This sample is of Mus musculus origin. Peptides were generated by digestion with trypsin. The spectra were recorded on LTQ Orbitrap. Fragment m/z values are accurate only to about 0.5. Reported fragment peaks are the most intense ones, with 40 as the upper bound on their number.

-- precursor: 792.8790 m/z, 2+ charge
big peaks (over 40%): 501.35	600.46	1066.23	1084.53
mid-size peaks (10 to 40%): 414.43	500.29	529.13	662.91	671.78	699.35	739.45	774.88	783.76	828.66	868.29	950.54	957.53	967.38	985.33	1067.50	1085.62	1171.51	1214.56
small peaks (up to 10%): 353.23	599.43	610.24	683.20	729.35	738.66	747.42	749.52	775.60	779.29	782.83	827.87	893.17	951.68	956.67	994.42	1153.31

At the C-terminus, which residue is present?
Residue: lysine (K).

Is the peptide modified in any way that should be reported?
Yes, it is modified: carbamidomethylation on C11 and a heavy SILAC label on K13.

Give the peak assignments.
y3 at 414.43, y4 at 501.35, y5 at 600.46, y6 at 699.35, y7 at 828.66, y8 at 957.53, y10 at 1214.56, y11(2+) at 671.78, b4 at 500.29, b8 at 985.33, b9 at 1084.53, b10 at 1171.51, y11-18(2+) at 662.91, b3-18 at 353.23, b5-18 at 610.24, b6-18 at 739.45, b7-18 at 868.29, b8-18 at 967.38, a6 at 729.35, b9-17 or y9-18 at 1067.50, precursor-18(2+) at 783.76

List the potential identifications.
ELQEQEEVVSC(cam)TK(+6) (0.99)